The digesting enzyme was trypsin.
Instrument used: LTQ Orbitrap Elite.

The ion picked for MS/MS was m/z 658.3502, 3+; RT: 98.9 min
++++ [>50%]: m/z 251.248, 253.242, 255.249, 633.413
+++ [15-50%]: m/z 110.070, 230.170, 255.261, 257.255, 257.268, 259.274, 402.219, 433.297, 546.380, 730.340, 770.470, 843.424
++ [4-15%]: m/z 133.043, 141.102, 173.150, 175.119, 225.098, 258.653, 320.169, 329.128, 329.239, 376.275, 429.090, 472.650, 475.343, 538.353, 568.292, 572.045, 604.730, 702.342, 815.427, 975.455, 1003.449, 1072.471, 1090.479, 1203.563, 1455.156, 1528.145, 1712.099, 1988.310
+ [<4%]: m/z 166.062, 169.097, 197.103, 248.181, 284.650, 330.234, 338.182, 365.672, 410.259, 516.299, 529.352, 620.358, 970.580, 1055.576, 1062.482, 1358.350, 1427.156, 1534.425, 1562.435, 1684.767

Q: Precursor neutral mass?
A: The calculation (m/z − 1.00728) × 3 returns 1972.029 Da.

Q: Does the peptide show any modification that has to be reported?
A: Yes, it is modified: a TMT 6/10/11-plex tag on the N-terminus, carbamidomethylation on C4, carbamidomethylation on C7 and a TMT 6/10/11-plex tag on K14.

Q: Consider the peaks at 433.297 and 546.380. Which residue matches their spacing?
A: They sit 113.083 apart, and that matches leucine or isoleucine (L/I) (residue mass 113.084).

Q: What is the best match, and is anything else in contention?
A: (+229.16)-GDPC(+57.02)ALC(+57.02)SLHSIGK(+229.16)
ID confidence: firm, 99%

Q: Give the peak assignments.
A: y4 633.413; b5 730.340; cleaved tag 230.170; immonium H 110.070; b2 402.219; y2 433.297; y3 546.380; b6 843.424; y5 770.470; y1 376.275; immonium C(cam) 133.043; b8 1090.479; internal SLH-H2O 320.169; a5 702.342; internal PC(+57.02)A 329.128; b9 1203.563; a7 975.455; a6 815.427; b7 1003.449; b8-H2O 1072.471; internal SLH 338.182; y3-NH3 529.352; a8 1062.482; y7 970.580

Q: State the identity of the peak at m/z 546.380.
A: For m/z 546.380, the assignment is y3: the last 3 residues (IGK), charge 1+.

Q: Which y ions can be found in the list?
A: y1, y2, y3, y4, y5 and y7.

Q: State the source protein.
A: Macrophage migration inhibitory factor (A0A3Q2EGT6), residues 54 to 67.